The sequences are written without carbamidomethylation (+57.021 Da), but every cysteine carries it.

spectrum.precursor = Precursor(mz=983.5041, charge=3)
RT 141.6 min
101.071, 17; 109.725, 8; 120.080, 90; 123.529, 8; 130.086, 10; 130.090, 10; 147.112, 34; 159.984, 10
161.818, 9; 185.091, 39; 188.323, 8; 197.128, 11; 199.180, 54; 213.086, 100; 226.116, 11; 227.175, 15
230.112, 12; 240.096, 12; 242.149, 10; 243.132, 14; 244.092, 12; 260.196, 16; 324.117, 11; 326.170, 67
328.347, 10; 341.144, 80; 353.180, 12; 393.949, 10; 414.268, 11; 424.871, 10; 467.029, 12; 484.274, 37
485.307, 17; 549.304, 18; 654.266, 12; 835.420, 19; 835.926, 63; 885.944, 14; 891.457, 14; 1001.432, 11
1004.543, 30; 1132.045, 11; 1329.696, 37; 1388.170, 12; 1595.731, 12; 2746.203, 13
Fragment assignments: 147.11 (y1 +K) | 260.20 (y2 +L) | 549.30 (y5 +AM[Oxidation]A) | 891.46 (y8 +QDV) | 1004.54 (y9 +L) | 1329.70 (y12 +PDL) | 835.42 (y15^2 +PDQ) | 885.94 (y16^2 +T) | 227.18 (b2 +II) | 484.27 (b4 +EQ) | 130.09 (y1-NH3) | 414.27 (y4-CH4SO) | 485.31 (y5-CH4SO) | 199.18 (a2) | 326.17 (internal-PDL) | 341.14 (internal-PDQ) | 101.07 (immonium Q) | 120.08 (immonium F)
Candidates: {"IIEQIETGFFTPDQPDLLQDVAM[Oxidation]ALK": "strong, 90%"}
Modifications: oxidation on M23
Cleavages seen: 10 of 25
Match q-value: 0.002

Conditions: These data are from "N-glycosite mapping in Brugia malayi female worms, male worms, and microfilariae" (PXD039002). The sample is from Brugia malayi. The sample: material: whole worms; time: adult female; treatment: PNGase F deglycosylation in 18O water; extract: total tryptic peptides (no enrichment). The digesting enzyme was trypsin. Fragmentation: HCD; instrument: Q Exactive.